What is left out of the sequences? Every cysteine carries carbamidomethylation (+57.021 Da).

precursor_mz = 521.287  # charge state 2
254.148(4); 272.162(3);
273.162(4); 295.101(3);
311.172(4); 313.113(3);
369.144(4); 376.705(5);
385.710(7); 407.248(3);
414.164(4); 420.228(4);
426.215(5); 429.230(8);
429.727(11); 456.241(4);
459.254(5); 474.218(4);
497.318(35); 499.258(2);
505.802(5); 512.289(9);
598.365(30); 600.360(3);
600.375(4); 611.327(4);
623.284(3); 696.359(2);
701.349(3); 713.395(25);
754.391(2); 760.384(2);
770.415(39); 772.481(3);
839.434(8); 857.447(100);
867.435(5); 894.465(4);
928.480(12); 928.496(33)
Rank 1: LASGDTPKPR
Estimated confidence: 99%
Modifications: none; Elemental formula: C44H76N14O15; Calculated monoisotopic mass: 1040.5615 Da; Matched intensity: 72%; Protein: Cingulin-like protein 1 (Cgnl1, Q6AW69); Residues: 21-30; Taxon: Mus musculus; Observed mass: 1040.559 Da; Residues whose order the peaks leave open: P7-K8, P9-R10
Ions assigned:
254.148(4) b3-H2O+; 272.162(3) b3+;
273.162(4) unknown; 295.101(3) unknown;
311.172(4) b4-H2O+; 313.113(3) unknown;
369.144(4) unknown; 376.705(5) b8-H2O++;
385.710(7) b8++; 407.248(3) unknown;
414.164(4) unknown; 420.228(4) y8-H2O++;
426.215(5) unknown; 429.230(8) y8++;
429.727(11) unknown; 456.241(4) y9-NH3++;
459.254(5) unknown; 474.218(4) unknown;
497.318(35) y4+; 499.258(2) unknown;
505.802(5) unknown; 512.289(9) parent-H2O++;
598.365(30) y5+; 600.360(3) unknown;
600.375(4) unknown; 611.327(4) unknown;
623.284(3) unknown; 696.359(2) y6-NH3+;
701.349(3) unknown; 713.395(25) y6+;
754.391(2) unknown; 760.384(2) unknown;
770.415(39) b8+; 772.481(3) unknown;
839.434(8) y8-H2O+; 857.447(100) y8+;
867.435(5) unknown; 894.465(4) unknown;
928.480(12) y9+; 928.496(33) unknown

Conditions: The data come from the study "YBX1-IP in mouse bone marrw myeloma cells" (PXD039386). Sample source (organism): Mus musculus. The proteins were cleaved with trypsin. These are CID spectra acquired on Q Exactive HF.